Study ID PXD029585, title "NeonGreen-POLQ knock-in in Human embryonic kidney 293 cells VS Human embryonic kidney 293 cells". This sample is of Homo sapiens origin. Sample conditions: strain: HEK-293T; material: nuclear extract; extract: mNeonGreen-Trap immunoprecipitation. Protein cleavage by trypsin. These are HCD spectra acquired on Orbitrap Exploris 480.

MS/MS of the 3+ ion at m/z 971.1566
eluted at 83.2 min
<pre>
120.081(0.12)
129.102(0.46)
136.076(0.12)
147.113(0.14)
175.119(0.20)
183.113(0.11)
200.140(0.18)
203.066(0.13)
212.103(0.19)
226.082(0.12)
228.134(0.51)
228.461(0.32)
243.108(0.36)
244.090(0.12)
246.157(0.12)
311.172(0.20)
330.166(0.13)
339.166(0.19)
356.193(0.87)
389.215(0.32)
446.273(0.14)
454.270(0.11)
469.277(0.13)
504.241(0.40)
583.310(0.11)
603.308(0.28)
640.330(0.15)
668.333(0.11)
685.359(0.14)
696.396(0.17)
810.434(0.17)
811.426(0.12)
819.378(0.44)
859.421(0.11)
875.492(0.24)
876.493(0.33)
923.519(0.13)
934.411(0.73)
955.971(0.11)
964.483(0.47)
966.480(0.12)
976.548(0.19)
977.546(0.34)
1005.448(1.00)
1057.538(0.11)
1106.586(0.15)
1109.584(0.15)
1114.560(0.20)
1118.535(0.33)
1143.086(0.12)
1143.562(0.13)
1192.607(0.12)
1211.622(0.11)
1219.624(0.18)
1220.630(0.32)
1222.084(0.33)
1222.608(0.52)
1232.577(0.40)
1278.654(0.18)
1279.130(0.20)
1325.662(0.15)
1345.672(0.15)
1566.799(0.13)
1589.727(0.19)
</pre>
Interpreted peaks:
- 147.113: y1 +K
- 389.215: y3 +NQ
- 504.241: y4 +D
- 603.308: y5 +V
- 819.378: y7 +SE
- 934.411: y8 +D
- 1005.448: y9 +A
- 1118.535: y10 +L
- 1232.577: y11 +N
- 1345.672: y12 +L
- 1589.727: y14 +DE
- 859.421: y15²⁺ +K
- 964.483: y17²⁺ +PL
- 1222.084: y22²⁺
- 228.134: b2 +IN
- 356.193: b3 +Q
- 469.277: b4 +L
- 685.359: b6 +SE
- 1566.799: b14
- 129.102: y1-H2O
- 955.971: y17-NH3²⁺
- 339.166: b3-NH3
- 668.333: b6-NH3
- 966.480: b9-H2O
- 200.140: a2
- 243.108: NQ internal
- 330.166: LSE internal
- 454.270: DPLK internal
- 583.310: PLKDE internal
- 696.396: PLKDEL internal
Putative IDs:
  INQLSELADPLKDELNLADSEVDNQK (confidence 99%)
PTMs: none; Elemental formula: C123H203N33O48; Calculated mass: 2910.4458 Da; Explained intensity: 60%; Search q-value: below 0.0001; From protein: Structural maintenance of chromosomes protein 6 (SMC6, Q96SB8)
Likely co-fragmented peptide: SDSDDDDLPNVTLDSVNETGSTALSIAR/3 at m/z 969.78, with y1 175.119, b2 203.066, y2 246.157, y4 446.273, y9 875.492, y10 976.548, y12 1219.624